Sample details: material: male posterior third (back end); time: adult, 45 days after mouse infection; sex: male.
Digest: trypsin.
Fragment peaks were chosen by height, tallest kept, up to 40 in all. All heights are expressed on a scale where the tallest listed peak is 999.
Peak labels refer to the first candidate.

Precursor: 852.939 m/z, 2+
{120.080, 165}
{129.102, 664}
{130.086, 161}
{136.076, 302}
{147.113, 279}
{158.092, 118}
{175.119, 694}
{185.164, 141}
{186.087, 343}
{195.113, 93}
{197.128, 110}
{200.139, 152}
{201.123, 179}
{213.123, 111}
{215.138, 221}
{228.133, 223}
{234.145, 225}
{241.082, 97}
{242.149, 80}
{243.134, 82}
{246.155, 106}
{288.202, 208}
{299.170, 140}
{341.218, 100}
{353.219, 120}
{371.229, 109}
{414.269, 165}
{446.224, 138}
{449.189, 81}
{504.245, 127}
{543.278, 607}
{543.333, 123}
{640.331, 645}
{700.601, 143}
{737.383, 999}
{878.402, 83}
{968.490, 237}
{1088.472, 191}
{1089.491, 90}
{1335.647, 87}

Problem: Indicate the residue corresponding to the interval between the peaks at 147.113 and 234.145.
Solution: The spacing of 87.032 matches serine (S), whose residue mass is 87.032.

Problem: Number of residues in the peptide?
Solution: Length: 15 residues.

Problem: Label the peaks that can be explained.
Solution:
737.38 → y7
129.10 → y1-H2O
640.33 → y6
543.28 → y5
147.11 → y1
968.49 → b8
234.15 → y2
130.09 → y1-NH3
446.22 → y4
504.25 → PPPPD internal
353.22 → b3-H2O
371.23 → b3

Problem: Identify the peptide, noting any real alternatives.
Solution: KIEPEEELPPPPDSK - 0.99